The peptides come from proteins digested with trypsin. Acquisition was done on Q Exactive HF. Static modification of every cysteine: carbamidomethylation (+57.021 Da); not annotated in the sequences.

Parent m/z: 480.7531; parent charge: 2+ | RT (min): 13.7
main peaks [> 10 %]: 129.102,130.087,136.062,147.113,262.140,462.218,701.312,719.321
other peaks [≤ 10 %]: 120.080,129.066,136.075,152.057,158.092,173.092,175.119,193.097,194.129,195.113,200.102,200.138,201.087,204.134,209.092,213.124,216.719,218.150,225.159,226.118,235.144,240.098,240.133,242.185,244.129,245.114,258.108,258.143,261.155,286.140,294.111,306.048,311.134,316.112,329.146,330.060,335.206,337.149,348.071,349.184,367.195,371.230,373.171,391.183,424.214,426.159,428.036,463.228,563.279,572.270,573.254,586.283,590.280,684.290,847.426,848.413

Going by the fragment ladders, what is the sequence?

The precursor has m/z 480.7531 and charge 2+, which gives a neutral mass of 959.492 Da.

y ladder (C-terminus first), start = water + proton (19.018):
y1 147.113: +128.095 = K
y2 262.140: +115.027 = D
y3 391.183: +129.043 = E
y4 462.218: +71.035 = A
y5 590.280: +128.062 = Q
y6 719.321: +129.041 = E
y7 847.426: +128.105 = K
From the final y ion to the whole peptide (MH+): 113.07 = L/I

b ladder, starting at 1.007 for a proton, read from the N-terminus:
b2 242.185: +241.178 = perhaps K + L/I (order unknown)
b3 371.230: +129.045 = E

The sequence assigned to this spectrum is LKEQAEDK, and its computed mass is 959.492 Da. Telling L from I takes more than these masses.

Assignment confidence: very high, 99%
Peaks accounted for: 147.113: y1, 262.140: y2, 391.183: y3, 462.218: y4, 590.280: y5, 719.321: y6, 847.426: y7, 424.214: y7²⁺, 242.185: b2, 371.230: b3, 129.102: y1-H2O, 130.087: y1-NH3, 244.129: y2-H2O, 245.114: y2-NH3, 373.171: y3-H2O, 572.270: y5-H2O, 573.254: y5-NH3, 701.312: y6-H2O, 225.159: b2-NH3, 311.134: int. EQA-H2O, 316.112: int. AED, 329.146: int. EQA